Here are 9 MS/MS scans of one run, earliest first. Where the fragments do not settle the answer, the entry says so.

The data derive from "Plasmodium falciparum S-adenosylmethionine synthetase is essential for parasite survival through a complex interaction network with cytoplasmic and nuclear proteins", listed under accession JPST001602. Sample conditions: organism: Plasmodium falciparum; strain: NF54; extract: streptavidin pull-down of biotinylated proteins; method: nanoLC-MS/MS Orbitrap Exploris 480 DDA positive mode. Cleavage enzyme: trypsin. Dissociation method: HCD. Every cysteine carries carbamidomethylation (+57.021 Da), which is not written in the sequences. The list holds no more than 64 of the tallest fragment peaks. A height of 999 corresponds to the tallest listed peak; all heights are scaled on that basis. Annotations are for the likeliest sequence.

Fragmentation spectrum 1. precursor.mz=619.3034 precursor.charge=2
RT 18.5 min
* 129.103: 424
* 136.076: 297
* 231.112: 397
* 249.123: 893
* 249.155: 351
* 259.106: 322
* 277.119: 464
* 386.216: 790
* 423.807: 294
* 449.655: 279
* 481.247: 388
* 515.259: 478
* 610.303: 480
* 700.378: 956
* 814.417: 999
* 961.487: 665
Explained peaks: 386.216 [y(3)]; 515.259 [y(4)]; 700.378 [y(6)]; 814.417 [y(7)]; 961.487 [y(8)]; 481.247 [y(8)^2]; 277.119 [b(2)]; 259.106 [b(2)-H2O]; 249.123 [a(2)]; 610.303 [precursor-H2O^2]
Best match: EFFNGKEPNR
Match probability: 0.99
Competing matches: none in contention
Molecular formula: C55H80N16O17 | Bond coverage: 5 of 9 | Observed mass: 1236.592 Da

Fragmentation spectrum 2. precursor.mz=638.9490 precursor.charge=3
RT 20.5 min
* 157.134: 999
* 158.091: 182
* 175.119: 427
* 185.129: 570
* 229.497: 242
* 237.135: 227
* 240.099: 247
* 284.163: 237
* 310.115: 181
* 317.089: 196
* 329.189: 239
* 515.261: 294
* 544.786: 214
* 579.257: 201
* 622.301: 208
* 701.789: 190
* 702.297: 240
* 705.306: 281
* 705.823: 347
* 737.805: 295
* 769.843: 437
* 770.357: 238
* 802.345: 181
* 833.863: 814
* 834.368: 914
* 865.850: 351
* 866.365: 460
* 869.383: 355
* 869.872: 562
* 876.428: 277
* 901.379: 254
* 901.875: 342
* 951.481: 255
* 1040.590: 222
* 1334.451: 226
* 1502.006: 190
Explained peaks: 175.119 [y(1)]; 579.257 [y(5)]; 701.789 [y(11)^2]; 865.850 [y(14)^2]; 901.379 [y(15)^2]; 185.129 [b(2)]; 158.091 [y(1)-NH3]; 515.261 [y(5)-CH4SO]; 833.863 [y(14)-CH4SO^2]; 869.383 [y(15)-CH4SO^2]; 157.134 [a(2)]; 702.297 [y(11)^2 iso1]; 834.368 [y(14)-CH4SO^2 iso1]; 901.875 [y(15)^2 iso1]
Best match: LAEQAERYDEMADAM[Oxidation]R
Match probability: 0.65
Competing matches: LAEQAERYDEM[Oxidation]ADAMR (prob. 0.25)
The doubt is over which residue is modified.
Observed mass: 1913.825 Da

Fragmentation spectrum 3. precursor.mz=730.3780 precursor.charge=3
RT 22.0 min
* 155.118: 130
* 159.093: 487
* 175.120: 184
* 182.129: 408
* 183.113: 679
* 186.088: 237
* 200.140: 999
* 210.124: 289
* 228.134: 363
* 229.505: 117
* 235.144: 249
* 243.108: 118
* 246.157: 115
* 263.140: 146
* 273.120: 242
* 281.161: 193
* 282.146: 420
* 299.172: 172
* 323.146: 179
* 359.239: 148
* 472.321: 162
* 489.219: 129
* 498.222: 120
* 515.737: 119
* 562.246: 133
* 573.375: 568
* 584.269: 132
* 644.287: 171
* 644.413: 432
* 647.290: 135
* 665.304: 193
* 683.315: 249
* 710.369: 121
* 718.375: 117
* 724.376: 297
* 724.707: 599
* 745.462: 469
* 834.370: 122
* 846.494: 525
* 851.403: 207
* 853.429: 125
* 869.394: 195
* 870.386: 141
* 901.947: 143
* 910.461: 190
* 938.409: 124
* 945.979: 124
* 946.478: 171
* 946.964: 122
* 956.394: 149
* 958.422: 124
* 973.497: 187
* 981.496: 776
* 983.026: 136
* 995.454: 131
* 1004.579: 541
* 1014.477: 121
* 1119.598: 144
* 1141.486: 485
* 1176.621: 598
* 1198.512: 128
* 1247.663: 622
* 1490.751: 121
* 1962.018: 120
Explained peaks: 175.120 [y(1)]; 246.157 [y(2)]; 359.239 [y(3)]; 472.321 [y(4)]; 573.375 [y(5)]; 644.413 [y(6)]; 745.462 [y(7)]; 846.494 [y(8)]; 1004.579 [y(10)]; 1119.598 [y(11)]; 1176.621 [y(12)]; 1247.663 [y(13)]; 853.429 [y(17)^2]; 910.461 [y(18)^2]; 945.979 [y(19)^2]; 1962.018 [y(20)]; 981.496 [y(20)^2]; 228.134 [b(2)]; 299.172 [b(3)]; 901.947 [y(18)-NH3^2]; 210.124 [b(2)-H2O]; 281.161 [b(3)-H2O]; 282.146 [b(3)-NH3]; 584.269 [b(12)-H2O^2]; 200.140 [a(2)]; 724.376 [precursor-H2O^3]; 724.707 [precursor-NH3^3]; 186.088 [int. AN]; 946.478 [y(19)^2 iso1]
Best match: QVAANTNDKAGDGTTTATILAR
Match probability: 0.99
Competing matches: none in contention
Molecular formula: C89H153N29O35 | Bond coverage: 16 of 21 | Observed mass: 2188.112 Da

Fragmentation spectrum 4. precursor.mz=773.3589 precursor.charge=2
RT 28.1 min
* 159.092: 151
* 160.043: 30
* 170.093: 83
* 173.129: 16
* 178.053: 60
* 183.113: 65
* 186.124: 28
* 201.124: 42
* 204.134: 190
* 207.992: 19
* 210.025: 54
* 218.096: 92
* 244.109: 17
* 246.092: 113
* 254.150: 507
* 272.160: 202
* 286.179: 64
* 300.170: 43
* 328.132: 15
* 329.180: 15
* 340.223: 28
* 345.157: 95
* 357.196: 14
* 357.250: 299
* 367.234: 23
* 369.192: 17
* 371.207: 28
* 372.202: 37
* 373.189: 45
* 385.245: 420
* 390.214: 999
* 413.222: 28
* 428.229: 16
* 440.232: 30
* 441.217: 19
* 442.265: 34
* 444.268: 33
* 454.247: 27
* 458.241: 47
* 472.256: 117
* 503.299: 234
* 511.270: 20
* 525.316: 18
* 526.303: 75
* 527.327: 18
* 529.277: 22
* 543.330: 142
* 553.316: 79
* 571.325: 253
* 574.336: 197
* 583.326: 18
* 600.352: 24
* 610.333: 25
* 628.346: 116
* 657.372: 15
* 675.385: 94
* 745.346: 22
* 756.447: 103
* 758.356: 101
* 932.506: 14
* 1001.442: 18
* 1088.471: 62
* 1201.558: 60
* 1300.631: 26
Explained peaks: 441.217 [y(3)]; 758.356 [y(6)]; 1001.442 [y(8)]; 1088.471 [y(9)]; 1201.558 [y(10)]; 1300.631 [y(11)]; 246.092 [b(2)]; 345.157 [b(3)]; 458.241 [b(4)]; 328.132 [b(3)-NH3]; 440.232 [b(4)-H2O]; 218.096 [a(2)]
Best match: NMVLSNEPGYYMK
Match probability: 0.90
Competing matches: none in contention
Molecular formula: C68H104N16O21S2 | Bond coverage: 6 of 12 | Observed mass: 1544.703 Da

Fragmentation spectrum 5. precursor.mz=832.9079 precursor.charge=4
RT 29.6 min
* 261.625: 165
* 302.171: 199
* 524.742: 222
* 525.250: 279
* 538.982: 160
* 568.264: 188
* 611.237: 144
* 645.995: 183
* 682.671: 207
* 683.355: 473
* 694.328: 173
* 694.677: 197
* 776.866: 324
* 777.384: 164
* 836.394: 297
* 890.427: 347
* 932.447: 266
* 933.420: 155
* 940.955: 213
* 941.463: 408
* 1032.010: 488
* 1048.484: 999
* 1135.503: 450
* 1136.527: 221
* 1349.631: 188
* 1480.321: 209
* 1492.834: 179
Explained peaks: 836.394 [y(9)]; 1048.484 [y(11)]; 524.742 [y(11)^2]; 1135.503 [y(12)]; 568.264 [y(12)^2]; 1349.631 [y(14)]; 776.866 [b(14)^2]; 890.427 [b(16)^2]; 940.955 [b(17)^2]; 694.328 [b(19)^3]; 933.420 [y(10)-H2O]; 932.447 [b(17)-NH3^2]; 1032.010 [b(19)-H2O^2]; 302.171 [int. TVT]; 941.463 [b(17)^2 iso1]
Best match: NCDLNKNLEGHTGVLNTVTISPDGSLCASGGK
Match probability: 0.90
Competing matches: none in contention
Molecular formula: C136H226N42O51S2 | Bond coverage: 8 of 31 | Observed mass: 3327.602 Da

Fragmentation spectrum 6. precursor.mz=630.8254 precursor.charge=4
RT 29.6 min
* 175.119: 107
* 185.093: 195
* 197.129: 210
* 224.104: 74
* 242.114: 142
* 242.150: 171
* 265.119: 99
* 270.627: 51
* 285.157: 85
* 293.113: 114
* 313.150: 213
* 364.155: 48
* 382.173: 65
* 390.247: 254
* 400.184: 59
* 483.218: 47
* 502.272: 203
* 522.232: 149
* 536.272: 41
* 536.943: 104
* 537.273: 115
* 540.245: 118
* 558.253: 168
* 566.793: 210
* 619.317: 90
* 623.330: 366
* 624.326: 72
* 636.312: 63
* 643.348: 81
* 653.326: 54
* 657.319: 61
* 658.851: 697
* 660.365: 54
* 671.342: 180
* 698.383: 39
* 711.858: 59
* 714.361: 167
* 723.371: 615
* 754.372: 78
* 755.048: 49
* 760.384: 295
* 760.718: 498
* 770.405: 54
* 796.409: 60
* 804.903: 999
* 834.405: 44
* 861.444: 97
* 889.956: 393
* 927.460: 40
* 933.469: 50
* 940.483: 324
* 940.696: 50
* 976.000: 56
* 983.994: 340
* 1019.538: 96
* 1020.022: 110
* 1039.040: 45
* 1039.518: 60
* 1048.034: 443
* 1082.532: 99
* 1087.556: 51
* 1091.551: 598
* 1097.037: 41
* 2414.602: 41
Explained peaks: 175.119 [y(1)]; 390.247 [y(3)]; 619.317 [y(5)]; 502.272 [y(8)^2]; 566.793 [y(9)^2]; 623.330 [y(10)^2]; 658.851 [y(11)^2]; 723.371 [y(12)^2]; 804.903 [y(13)^2]; 536.943 [y(13)^3]; 861.444 [y(14)^2]; 889.956 [y(15)^2]; 940.483 [y(16)^2]; 983.994 [y(17)^2]; 1048.034 [y(19)^2]; 1091.551 [y(20)^2]; 760.384 [y(21)^3]; 242.150 [b(3)]; 714.361 [y(12)-H2O^2]; 1039.518 [y(19)-NH3^2]; 1082.532 [y(20)-H2O^2]; 185.093 [int. PS]; 197.129 [int. VP]; 224.104 [int. PSG-H2O]; 242.114 [int. PSG]; 265.119 [int. YE-CO]; 293.113 [int. YE]; 313.150 [int. PSGA]; 400.184 [int. PSGAS]; 537.273 [y(13)^3 iso1]; 760.718 [y(21)^3 iso1]
Best match: AAVPSGASTGIYEALELRDNDKSR
Match probability: 0.99
Competing matches: none in contention
Molecular formula: C106H174N32O39 | Bond coverage: 16 of 23 | Observed mass: 2519.272 Da

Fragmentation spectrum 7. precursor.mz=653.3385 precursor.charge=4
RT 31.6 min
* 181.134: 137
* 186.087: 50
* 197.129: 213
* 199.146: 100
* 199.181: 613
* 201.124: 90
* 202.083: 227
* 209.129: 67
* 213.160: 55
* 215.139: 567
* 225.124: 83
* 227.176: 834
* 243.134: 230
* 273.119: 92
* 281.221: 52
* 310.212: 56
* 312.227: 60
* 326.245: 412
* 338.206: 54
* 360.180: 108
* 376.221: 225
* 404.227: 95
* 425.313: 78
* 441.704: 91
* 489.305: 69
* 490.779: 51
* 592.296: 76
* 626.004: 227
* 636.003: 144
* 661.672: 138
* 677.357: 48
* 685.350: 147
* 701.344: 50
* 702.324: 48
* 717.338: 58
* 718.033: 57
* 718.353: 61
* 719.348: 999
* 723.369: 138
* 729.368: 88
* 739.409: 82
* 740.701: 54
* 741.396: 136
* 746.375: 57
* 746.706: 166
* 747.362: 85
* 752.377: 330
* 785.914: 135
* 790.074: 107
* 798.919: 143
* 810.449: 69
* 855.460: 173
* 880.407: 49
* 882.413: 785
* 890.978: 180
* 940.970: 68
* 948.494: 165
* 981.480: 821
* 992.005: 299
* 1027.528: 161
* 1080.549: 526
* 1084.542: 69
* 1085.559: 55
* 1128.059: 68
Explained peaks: 376.221 [y(3)]; 592.296 [y(5)]; 677.357 [y(11)^2]; 741.396 [y(12)^2]; 798.919 [y(13)^2]; 855.460 [y(14)^2]; 890.978 [y(15)^2]; 948.494 [y(16)^2]; 992.005 [y(17)^2]; 661.672 [y(17)^3]; 1027.528 [y(18)^2]; 685.350 [y(18)^3]; 1084.542 [y(19)^2]; 723.369 [y(19)^3]; 1128.059 [y(20)^2]; 752.377 [y(20)^3]; 790.074 [y(21)^3]; 243.134 [b(2)]; 225.124 [b(2)-H2O]; 338.206 [b(3)-H2O]; 215.139 [a(2)]; 273.119 [int. SNA]
Best match: ELISNASDALDKIRYESITDTQK
Match probability: 0.99
Competing matches: none in contention
Molecular formula: C111H184N30O42 | Bond coverage: 13 of 22 | Observed mass: 2609.325 Da

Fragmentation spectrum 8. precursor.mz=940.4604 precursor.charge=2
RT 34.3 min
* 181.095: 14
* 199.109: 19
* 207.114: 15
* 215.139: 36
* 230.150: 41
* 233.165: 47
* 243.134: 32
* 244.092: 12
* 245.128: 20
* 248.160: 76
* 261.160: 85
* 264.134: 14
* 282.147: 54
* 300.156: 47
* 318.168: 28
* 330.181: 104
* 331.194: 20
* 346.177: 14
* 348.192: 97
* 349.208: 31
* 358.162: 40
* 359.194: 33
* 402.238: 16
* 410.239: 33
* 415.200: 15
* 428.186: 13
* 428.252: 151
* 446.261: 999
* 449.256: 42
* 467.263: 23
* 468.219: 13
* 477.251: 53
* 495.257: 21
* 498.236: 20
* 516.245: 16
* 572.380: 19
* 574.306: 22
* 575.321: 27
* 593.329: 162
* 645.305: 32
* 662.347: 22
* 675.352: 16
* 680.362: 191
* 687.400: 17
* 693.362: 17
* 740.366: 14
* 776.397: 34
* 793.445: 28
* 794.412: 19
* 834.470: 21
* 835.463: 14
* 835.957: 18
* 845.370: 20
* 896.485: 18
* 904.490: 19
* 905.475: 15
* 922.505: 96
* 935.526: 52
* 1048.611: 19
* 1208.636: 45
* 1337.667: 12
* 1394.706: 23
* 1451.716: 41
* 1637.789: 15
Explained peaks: 572.380 [y(5)]; 687.400 [y(6)]; 834.470 [y(7)]; 935.526 [y(8)]; 1048.611 [y(9)]; 1208.636 [y(10)]; 1337.667 [y(11)]; 1394.706 [y(12)]; 1451.716 [y(13)]; 1637.789 [y(15)]; 243.134 [b(2)]; 358.162 [b(3)]; 215.139 [a(2)]
Best match: IEDAGGECLTFDQLALK
Match probability: 0.90
Competing matches: none in contention
Molecular formula: C81H130N20O29S | Bond coverage: 11 of 16 | Observed mass: 1878.906 Da

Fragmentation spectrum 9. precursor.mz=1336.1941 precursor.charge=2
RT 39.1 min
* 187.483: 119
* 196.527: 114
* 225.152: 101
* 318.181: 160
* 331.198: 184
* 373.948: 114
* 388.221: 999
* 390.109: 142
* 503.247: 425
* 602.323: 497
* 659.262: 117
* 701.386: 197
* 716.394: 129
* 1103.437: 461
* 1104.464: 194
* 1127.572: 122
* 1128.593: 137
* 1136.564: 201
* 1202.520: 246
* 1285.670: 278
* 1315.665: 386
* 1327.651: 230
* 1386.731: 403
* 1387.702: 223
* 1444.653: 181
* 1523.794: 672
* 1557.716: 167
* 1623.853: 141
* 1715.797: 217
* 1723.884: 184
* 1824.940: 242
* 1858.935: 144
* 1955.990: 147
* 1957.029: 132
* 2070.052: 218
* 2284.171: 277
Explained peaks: 331.198 [y(3)]; 388.221 [y(4)]; 503.247 [y(5)]; 602.323 [y(6)]; 701.386 [y(7)]; 1315.665 [y(13)]; 1386.731 [y(14)]; 1523.794 [y(15)]; 1723.884 [y(17)]; 1824.940 [y(18)]; 1955.990 [y(19)]; 318.181 [b(3)]; 716.394 [b(7)]; 1285.670 [b(12)]; 2070.052 [b(20)]; 2284.171 [b(22)]
Best match: FGIVEGLMTTVHASTANQLVVDGPSK
Match probability: 0.90
Competing matches: none in contention
Molecular formula: C117H191N31O38S | Bond coverage: 12 of 25 | Observed mass: 2670.374 Da